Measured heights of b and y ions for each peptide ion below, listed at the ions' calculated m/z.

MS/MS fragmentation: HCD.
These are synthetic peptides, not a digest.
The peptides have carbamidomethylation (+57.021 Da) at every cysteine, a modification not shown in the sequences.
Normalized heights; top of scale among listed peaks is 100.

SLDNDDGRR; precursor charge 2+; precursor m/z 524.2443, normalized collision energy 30
175.1190(26) y1
201.1234(18) b2
252.1379(31) y4^2+
309.6513(3) y5^2+
316.1503(8) b3
331.2201(1) y2
366.6728(100) y6^2+
388.2415(26) y3
424.1863(22) y7^2+
430.1932(2) b4
480.7283(8) y8^2+
503.2685(10) y4
545.2202(6) b5
618.2954(2) y5
660.2471(5) b6
847.3653(4) y7
873.3697(7) b8

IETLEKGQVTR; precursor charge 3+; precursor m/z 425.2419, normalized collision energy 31
175.1190(12) y1
243.1339(31) b2
276.1666(10) y2
344.1816(8) b3
344.7086(23) y6^2+
375.2350(11) y3
386.2160(1) b7^2+
409.2299(17) y7^2+
457.2657(2) b4
465.7720(22) y8^2+
503.2936(9) y4
516.2958(54) y9^2+
560.3151(100) y5
580.8171(23) y10^2+
688.4100(54) y6
817.4526(59) y7
930.5367(8) y8

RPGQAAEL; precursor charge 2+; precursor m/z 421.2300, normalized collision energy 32
132.1019(78) y1
220.1242(5) b4^2+
254.1611(16) b2
255.6428(13) b5^2+
261.1445(4) y2
291.1613(5) b6^2+
355.6826(5) b7^2+
439.2412(35) b4
510.2783(90) b5
581.3154(91) b6
710.3580(100) b7

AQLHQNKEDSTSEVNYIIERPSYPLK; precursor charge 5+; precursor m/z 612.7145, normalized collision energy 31
147.1128(17) y1
200.1030(12) b2
260.1969(2) y2
313.1870(3) b3
357.2496(18) y3
405.9081(2) y10^3+
430.7531(4) y7^2+
450.2459(6) b4
475.2462(2) b8^2+
495.2744(14) y8^2+
523.2498(1) b14^3+
532.7596(5) b9^2+
551.8164(100) y9^2+
561.2640(1) b15^3+
576.2756(5) b10^2+
578.3045(5) b5
608.3585(63) y10^2+
626.7994(7) b11^2+
653.3132(4) b17^3+
670.3155(9) b12^2+
689.8901(36) y11^2+
692.3475(7) b6
734.8368(37) b13^2+
746.9116(40) y12^2+
784.3710(9) b14^2+
796.4457(6) y13^2+
820.4424(2) b7
841.3925(15) b15^2+
860.4988(6) y7
922.9241(2) b16^2+
949.4850(2) b8
989.5414(4) y8
1064.5120(3) b9
1102.6255(6) y9
1151.5439(1) b10
1215.7096(2) y10

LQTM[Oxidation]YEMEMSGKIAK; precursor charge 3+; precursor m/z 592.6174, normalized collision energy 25
147.1128(4) y1
218.1499(3) y2
242.1499(25) b2
302.1949(1) y6^2+
331.2340(2) y3
343.1976(4) b3
367.7151(2) y7^2+
432.2364(1) y8^2+
490.2330(1) b4
497.7567(2) y9^2+
516.3504(2) y5
562.2780(1) y10^2+
603.3824(5) y6
643.8096(3) y11^2+
717.3273(12) y12^2+
734.4229(3) y7
767.8511(100) y13^2+
782.3389(1) b6
815.3697(1) b14^2+
831.8804(9) y14^2+
863.4655(2) y8
913.3794(1) b7
994.5060(1) y9
1042.4220(1) b8
1123.5486(1) y10
1286.6119(2) y11
1317.5160(1) b11

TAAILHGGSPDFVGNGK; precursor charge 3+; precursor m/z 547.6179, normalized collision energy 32
147.1128(8) y1
173.0921(99) b2
204.1343(20) y2
237.6372(2) y5^2+
244.1292(24) b3
304.1818(1) b6^2+
318.1772(14) y3
332.6925(1) b7^2+
361.2032(1) b8^2+
375.1987(79) y4
404.7192(1) b9^2+
417.2112(25) y8^2+
460.7273(1) y9^2+
470.2973(2) b5
474.2671(41) y5
489.2380(1) y10^2+
510.7591(1) b11^2+
584.2933(1) b12^2+
586.2782(100) y12^2+
607.3562(5) b6
621.3355(38) y6
642.8202(30) y13^2+
662.3383(1) b14^2+
699.3622(12) y14^2+
721.3992(4) b8
734.8808(80) y15^2+
736.3624(18) y7
770.3994(22) y16^2+
808.4312(13) b9
833.4152(23) y8
920.4472(5) y9
977.4687(13) y10
1020.5109(14) b11
1034.4901(49) y11
1167.5793(5) b12
1171.5491(15) y12
1266.6477(1) b13
1284.6332(2) y13

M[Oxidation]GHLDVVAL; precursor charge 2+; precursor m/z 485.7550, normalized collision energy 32
132.1019(62) y1
203.1390(49) y2
285.6207(3) b5^2+
302.2074(1) y3
335.1549(3) b6^2+
342.1230(14) b3
384.6891(1) b7^2+
455.2071(9) b4
570.2341(41) b5
669.3025(100) b6
768.3709(48) b7
839.4080(13) b8

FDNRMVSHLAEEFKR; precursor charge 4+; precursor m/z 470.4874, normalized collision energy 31
152.1106(1) y2^2+
175.1190(40) y1
225.6448(72) y3^2+
263.1026(12) b2
267.1270(10) b4^2+
290.1661(5) y4^2+
303.2139(29) y2
329.8203(3) b8^3+
332.6472(5) b5^2+
343.8541(23) y8^3+
354.6874(6) y5^2+
367.5150(2) b9^3+
372.8647(13) y9^3+
382.1814(1) b6^2+
390.2060(28) y6^2+
405.8875(2) y10^3+
425.6974(3) b7^2+
434.2083(2) b11^3+
446.7480(39) y7^2+
450.2823(26) y3
494.2269(27) b8^2+
501.6014(2) y12^3+
515.2775(30) y8^2+
533.2466(11) b4
539.6157(52) y13^3+
550.7689(13) b9^2+
558.7935(28) y9^2+
577.9580(100) y14^3+
579.3250(21) y4
586.2875(13) b10^2+
608.3276(4) y10^2+
650.8088(14) b11^2+
664.2872(11) b5
673.8479(2) y11^2+
708.3675(25) y5
715.3301(10) b12^2+
763.3556(8) b6
779.4046(49) y6
850.3876(11) b7
892.4887(20) y7
987.4465(3) b8
1100.5305(1) b9

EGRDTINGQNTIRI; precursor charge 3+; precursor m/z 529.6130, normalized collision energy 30
132.1019(34) y1
288.2030(25) y2
393.6907(5) b7^2+
401.2871(24) y3
422.2014(18) b8^2+
502.3347(32) y4
559.2471(31) b5
616.3777(100) y5
672.3311(38) b6
744.4363(15) y6
786.3741(30) b7
801.4577(34) y7
843.3955(15) b8
915.5007(19) y8
971.4541(7) b9

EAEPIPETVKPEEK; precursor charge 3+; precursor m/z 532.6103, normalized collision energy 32
147.1128(2) y1
201.0870(8) b2
276.1554(6) y2
330.1296(2) b3
405.1980(1) y3
415.7346(2) y7^2+
480.2558(2) y8^2+
502.2508(12) y4
528.7822(100) y9^2+
585.3243(5) y10^2+
630.3457(5) y5
633.8506(6) y11^2+
729.4141(4) y6
830.4618(13) y7
959.5044(5) y8
1056.5571(29) y9

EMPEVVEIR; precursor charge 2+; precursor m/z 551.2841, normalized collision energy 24
175.1190(1) y1
261.0904(4) b2
288.2030(3) y2
417.2456(5) y3
421.2425(100) y7^2+
486.7628(1) y8^2+
487.1857(1) b4
516.3140(8) y4
586.2542(1) b5
615.3824(7) y5
685.3225(1) b6
744.4250(4) y6
841.4778(25) y7

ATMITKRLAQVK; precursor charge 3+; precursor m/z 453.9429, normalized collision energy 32
147.1128(43) y1
173.0921(23) b2
246.1812(19) y2
323.6833(4) b6^2+
421.7822(7) y7^2+
472.3060(62) y8^2+
528.8480(100) y9^2+
557.8237(5) b10^2+
594.3683(91) y10^2+
644.8921(40) y11^2+
714.4621(7) y6
842.5571(10) y7
915.5444(3) b8
943.6047(33) y8
1056.6888(7) y9

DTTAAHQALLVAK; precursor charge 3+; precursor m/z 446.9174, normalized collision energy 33
147.1128(84) y1
217.0819(35) b2
218.1499(100) y2
317.2183(31) y3
430.3024(21) y4
440.2742(41) y8^2+
475.7927(19) y9^2+
511.3113(15) y10^2+
561.8351(18) y11^2+
725.3213(2) b7
742.4822(23) y7
879.5411(7) y8
950.5782(3) y9

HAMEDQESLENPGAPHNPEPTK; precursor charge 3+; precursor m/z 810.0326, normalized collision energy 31
147.1128(15) y1
209.1033(46) b2
248.1605(9) y2
340.1438(11) b3
345.2133(56) y3
356.6396(7) b6^2+
411.7089(9) y7^2+
421.1609(15) b7^2+
460.2352(48) y8^2+
464.6769(22) b8^2+
469.1864(15) b4
495.7538(4) y9^2+
521.2189(4) b9^2+
524.2645(4) y10^2+
571.3086(48) y5
572.7909(92) y11^2+
584.2133(26) b5
585.7402(5) b10^2+
629.8124(10) y12^2+
685.3515(26) y6
712.2719(27) b6
822.4105(11) y7
841.3145(42) b7
919.4632(100) y8
928.3465(46) b8
980.4557(4) y18^2+
990.5003(10) y9
1041.4305(24) b9
1042.4424(22) b19^2+
1047.5217(27) y10
1110.4973(6) y20^2+
1144.5746(81) y11
1146.0159(5) y21^2+
1170.4731(41) b10
1258.6174(19) y12
1284.5161(37) b11
1387.6600(10) y13
1509.6274(10) b14